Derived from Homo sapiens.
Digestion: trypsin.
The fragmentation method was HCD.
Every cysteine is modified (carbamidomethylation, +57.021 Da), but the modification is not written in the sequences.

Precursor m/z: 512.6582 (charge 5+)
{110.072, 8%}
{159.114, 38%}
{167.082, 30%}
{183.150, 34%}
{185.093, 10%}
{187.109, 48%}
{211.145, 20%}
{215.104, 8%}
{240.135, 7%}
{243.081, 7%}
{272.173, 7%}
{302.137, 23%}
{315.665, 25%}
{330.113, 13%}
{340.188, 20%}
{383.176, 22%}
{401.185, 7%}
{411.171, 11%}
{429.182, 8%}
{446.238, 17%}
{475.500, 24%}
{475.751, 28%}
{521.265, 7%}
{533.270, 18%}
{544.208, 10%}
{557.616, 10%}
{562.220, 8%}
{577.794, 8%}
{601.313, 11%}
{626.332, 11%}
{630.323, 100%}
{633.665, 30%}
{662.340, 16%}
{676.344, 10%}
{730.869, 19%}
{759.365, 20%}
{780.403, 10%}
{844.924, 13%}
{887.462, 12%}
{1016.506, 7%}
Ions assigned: 272.173 (y2), 446.238 (y4), 533.270 (y5), 630.323 (y6), 315.665 (y6^2), 759.365 (y7), 887.462 (y8), 1016.506 (y9), 662.340 (y12^2), 730.869 (y13^2), 780.403 (y14^2), 844.924 (y15^2), 601.313 (y16^3), 633.665 (y17^3), 562.220 (b5), 676.344 (b18^3), 243.081 (b2-H2O), 330.113 (b3-H2O), 429.182 (b4-H2O), 544.208 (b5-H2O), 159.114 (internal SV-CO), 167.082 (internal PS-H2O), 183.150 (internal PL-CO), 185.093 (internal PS), 187.109 (internal SV), 211.145 (internal PL), 215.104 (internal VD), 302.137 (internal SVD), 340.188 (internal PLE), 110.072 (imm(H))
Top candidate: EMSVDVPLEVHGLHEKEPSSSPR
Assignment confidence: 0.99
Modifications: none; Calculated monoisotopic mass: 2558.2435 Da; Error: +4.3 ppm; Source protein: FERM domain-containing protein 1 (FRMD1, Q8N878); Position in protein: 412-434; Observed mass: 2558.255 Da; Stretches of unproven order: E1-D5, G12-H14, P22-R23